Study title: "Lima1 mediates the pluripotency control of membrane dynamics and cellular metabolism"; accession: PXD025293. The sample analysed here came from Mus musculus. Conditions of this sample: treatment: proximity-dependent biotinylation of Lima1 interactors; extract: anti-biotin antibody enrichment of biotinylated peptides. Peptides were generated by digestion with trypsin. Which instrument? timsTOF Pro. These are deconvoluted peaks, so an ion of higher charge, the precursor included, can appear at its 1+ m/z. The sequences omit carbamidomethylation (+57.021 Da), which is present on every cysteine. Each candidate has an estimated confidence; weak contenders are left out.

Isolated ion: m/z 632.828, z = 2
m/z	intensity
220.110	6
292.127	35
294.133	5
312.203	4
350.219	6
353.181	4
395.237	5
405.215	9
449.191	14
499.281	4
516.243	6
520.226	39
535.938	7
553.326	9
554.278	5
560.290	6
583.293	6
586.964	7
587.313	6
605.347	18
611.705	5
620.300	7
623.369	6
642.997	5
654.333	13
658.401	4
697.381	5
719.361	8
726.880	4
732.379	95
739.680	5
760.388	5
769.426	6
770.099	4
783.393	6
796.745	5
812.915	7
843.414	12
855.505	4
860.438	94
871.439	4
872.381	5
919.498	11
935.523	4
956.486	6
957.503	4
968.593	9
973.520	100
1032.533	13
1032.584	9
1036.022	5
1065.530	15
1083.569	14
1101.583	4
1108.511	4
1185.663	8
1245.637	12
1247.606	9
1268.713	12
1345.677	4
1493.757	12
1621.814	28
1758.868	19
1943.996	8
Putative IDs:
1. YQLQVLANCR (0.99)
Mods: only the fixed ones; Chemical formula: C54H89N17O16S; Calculated monoisotopic mass: 1263.6394 Da; Protein match: Serine hydroxymethyltransferase, cytosolic (Shmt1, P50431); Residues: 321-330; Species: Mus musculus; Measured neutral mass: 1263.641 Da; Residues whose order the peaks leave open: V5-L6, N8-R10
Annotated peaks:
mz,ion
449.191,y3
520.226,y4
732.379,y6
860.438,y7
973.520,y8
1101.583,y9
292.127,b2
405.215,b3
843.414,y7-NH3
956.486,y8-NH3
516.243,b4-NH3